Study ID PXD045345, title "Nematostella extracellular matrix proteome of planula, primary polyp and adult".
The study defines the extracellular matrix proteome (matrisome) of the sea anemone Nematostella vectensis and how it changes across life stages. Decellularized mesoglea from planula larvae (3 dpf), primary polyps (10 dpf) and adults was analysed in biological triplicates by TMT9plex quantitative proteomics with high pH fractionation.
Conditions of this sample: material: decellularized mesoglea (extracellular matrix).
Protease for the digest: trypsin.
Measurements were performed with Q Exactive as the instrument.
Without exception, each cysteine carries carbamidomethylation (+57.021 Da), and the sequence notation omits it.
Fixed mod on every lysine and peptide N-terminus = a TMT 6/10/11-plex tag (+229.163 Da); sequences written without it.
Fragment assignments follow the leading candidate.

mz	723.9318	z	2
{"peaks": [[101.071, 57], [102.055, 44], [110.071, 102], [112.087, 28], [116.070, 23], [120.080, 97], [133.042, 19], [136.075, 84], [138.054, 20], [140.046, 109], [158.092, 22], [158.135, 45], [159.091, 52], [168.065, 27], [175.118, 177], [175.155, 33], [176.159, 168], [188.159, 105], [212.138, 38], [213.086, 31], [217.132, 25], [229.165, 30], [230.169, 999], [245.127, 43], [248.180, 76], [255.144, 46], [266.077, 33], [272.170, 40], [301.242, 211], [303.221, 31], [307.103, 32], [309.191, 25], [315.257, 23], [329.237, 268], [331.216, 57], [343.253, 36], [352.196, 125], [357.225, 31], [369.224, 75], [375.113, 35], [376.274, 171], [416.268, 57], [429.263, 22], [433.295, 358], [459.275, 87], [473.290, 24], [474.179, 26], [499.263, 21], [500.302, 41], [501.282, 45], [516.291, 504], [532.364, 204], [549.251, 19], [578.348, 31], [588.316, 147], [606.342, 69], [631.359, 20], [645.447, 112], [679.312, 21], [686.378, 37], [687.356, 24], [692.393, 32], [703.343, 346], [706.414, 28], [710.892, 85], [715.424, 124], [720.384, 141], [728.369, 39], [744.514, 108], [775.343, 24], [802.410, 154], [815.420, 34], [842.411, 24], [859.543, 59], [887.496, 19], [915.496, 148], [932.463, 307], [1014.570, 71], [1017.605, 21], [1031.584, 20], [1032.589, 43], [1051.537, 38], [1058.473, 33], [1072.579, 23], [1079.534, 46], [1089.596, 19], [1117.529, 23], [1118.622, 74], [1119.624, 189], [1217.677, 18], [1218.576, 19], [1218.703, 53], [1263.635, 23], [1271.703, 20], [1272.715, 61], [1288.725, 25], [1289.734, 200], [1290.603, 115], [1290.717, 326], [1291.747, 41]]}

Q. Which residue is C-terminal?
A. K = lysine.

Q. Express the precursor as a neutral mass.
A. 1445.849 Da = 2 × (m/z − 1.00728).

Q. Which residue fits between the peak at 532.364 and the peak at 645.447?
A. A gap of 113.083 fits leucine or isoleucine (L/I), residue mass 113.084.

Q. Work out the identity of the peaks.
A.
230.169,cleaved tag
433.295,y2
703.343,b5
329.237,b1
301.242,a1
532.364,y3
376.274,y1
802.410,b6
915.496,b7
588.316,b4
645.447,y4
744.514,y5
1118.622,y9
1014.570,b8
859.543,y6
416.268,b2
375.113,internal-SGDD
473.290,b3
1031.584,y8
887.496,a7

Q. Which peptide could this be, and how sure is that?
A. VSGDDVIVGK
Certainty: 99%

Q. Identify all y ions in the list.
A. y1, y2, y3, y4, y5, y6, y8 and y9.

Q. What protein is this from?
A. DNA-directed RNA polymerase subunit beta (NEMVEDRAFT_v1g189883, A7SHD8), residues 864 to 873.